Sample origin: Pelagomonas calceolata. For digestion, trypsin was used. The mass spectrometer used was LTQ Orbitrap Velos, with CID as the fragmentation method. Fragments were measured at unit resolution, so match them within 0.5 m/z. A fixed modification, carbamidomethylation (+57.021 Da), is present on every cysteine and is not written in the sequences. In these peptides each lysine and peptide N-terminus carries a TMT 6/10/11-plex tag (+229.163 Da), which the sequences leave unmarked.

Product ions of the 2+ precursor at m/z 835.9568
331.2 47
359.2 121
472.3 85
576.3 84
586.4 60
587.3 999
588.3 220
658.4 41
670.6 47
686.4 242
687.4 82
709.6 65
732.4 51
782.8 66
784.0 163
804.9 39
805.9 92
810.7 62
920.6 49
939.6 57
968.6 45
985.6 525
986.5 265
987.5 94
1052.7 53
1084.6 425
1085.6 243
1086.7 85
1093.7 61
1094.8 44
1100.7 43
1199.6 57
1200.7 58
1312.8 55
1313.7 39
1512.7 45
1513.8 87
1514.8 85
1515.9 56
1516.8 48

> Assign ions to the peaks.
m/z 331.2: a1
m/z 359.2: b1
m/z 472.3: b2
m/z 587.3: b3
m/z 588.3: b3 iso1
m/z 658.4: a4
m/z 686.4: b4
m/z 687.4: b4 iso1
m/z 732.4: y6
m/z 939.6: b7
m/z 968.6: y9-NH3
m/z 985.6: y9
m/z 986.5: y9 iso1
m/z 1052.7: b8
m/z 1084.6: y10
m/z 1085.6: y10 iso1
m/z 1199.6: y11
m/z 1312.8: y12
m/z 1313.7: y12 iso1

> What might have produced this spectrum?
1. ELDVPGVLMGQQR (99%)

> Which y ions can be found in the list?
y6, y9, y10, y11 and y12.

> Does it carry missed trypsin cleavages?
No site was missed.

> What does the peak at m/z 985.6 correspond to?
The peak at m/z 985.6 belongs to y9, i.e. the last 9 residues (PGVLMGQQR), charge 1+.

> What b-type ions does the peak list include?
b1, b2, b3, b4, b7 and b8.